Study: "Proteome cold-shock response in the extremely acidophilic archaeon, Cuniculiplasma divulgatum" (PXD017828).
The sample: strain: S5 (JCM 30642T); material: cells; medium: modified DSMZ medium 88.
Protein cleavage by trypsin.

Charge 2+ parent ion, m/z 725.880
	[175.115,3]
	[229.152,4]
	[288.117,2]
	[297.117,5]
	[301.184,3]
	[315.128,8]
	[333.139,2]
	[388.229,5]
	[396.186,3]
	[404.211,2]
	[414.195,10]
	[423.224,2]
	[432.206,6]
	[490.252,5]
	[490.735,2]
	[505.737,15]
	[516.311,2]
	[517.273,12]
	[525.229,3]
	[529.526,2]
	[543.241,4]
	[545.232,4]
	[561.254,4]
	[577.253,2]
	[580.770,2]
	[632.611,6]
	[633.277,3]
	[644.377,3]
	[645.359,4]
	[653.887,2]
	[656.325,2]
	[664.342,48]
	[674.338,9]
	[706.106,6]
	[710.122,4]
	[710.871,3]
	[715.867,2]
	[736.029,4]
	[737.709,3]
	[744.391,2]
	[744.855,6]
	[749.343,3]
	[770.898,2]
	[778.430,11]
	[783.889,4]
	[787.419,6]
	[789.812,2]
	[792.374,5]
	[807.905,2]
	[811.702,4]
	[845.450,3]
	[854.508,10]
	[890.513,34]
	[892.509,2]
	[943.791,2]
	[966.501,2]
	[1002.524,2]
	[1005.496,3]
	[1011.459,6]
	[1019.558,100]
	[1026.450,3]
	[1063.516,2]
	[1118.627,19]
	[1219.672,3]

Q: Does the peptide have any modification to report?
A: No.

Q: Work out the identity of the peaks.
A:
388.229  y3 +NVR
517.273  y4 +E
664.342  y5 +F
890.513  y7 +LI
1019.558  y8 +E
1118.627  y9 +V
1219.672  y10 +T
333.139  b4
432.206  b5 +V
561.254  b6 +E
674.338  b7 +L
787.419  b8 +I
1063.516  b10 +FE
1002.524  y8-NH3
315.128  b4-H2O
414.195  b5-H2O
543.241  b6-H2O
656.325  b7-H2O
404.211  a5

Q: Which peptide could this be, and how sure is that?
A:
  GSSTVELIFENVR	near certain, 99%

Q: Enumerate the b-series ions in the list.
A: b4, b5, b6, b7, b8 and b10.

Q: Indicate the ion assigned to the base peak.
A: m/z 1019.558, ion y8, the last 8 residues (ELIFENVR), charge 1+.

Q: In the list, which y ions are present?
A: y3, y4, y5, y7, y8, y9 and y10.